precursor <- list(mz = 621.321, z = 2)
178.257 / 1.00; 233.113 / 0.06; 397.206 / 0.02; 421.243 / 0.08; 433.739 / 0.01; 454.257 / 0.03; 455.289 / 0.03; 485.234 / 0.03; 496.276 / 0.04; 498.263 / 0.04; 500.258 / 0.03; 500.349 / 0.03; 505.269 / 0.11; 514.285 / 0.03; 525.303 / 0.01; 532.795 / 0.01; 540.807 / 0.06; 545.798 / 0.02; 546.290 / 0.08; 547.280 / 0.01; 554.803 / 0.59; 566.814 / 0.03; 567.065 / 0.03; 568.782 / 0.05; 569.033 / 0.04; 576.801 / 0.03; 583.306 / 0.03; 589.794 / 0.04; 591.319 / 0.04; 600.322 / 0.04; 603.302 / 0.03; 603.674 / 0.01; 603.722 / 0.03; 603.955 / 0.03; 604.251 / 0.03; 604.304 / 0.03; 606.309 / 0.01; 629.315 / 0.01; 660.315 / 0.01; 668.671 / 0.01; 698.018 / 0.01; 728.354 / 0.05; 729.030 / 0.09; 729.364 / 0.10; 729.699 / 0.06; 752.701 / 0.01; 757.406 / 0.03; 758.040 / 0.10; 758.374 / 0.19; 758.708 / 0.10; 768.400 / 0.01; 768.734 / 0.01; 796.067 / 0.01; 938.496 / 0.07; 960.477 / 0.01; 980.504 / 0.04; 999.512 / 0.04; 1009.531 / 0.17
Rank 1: LENQKDPLAVD (near certain)
Elemental formula: C53H88N14O20; Calculated mass: 1240.6299 Da; Explained intensity: 35%; Bonds covered: 7 of 10; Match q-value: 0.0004; Protein match: Protein S100-A10 (S100A10, P60903); Protein positions: 43-53; Organism: Homo sapiens; Order not shown by the fragments: L1-E2, N3-Q4, P7-L8
What each peak is: 233.113 = y2, 397.206 = int DPLA, 485.234 = b4, 496.276 = y5-18, 500.258 = y9(2+), 505.269 = b9(2+), 514.285 = y5, 545.798 = b10-18(2+), 546.290 = b10-17(2+), 554.803 = b10(2+), 629.315 = y6, 728.354 = b6, 757.406 = y7, 938.496 = b8, 999.512 = y9, 1009.531 = b9

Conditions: The specimen is from Homo sapiens. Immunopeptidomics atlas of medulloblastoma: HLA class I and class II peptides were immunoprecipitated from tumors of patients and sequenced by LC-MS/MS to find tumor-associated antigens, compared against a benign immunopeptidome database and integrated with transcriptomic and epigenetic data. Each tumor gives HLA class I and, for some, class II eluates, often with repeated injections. Sample details: material: brain tumor tissue; clinical group: medulloblastoma; extract: HLA class I immunoprecipitation (W6/32). Enzyme field: none; sample not digested. Data were collected with CID fragmentation on Orbitrap Fusion Lumos.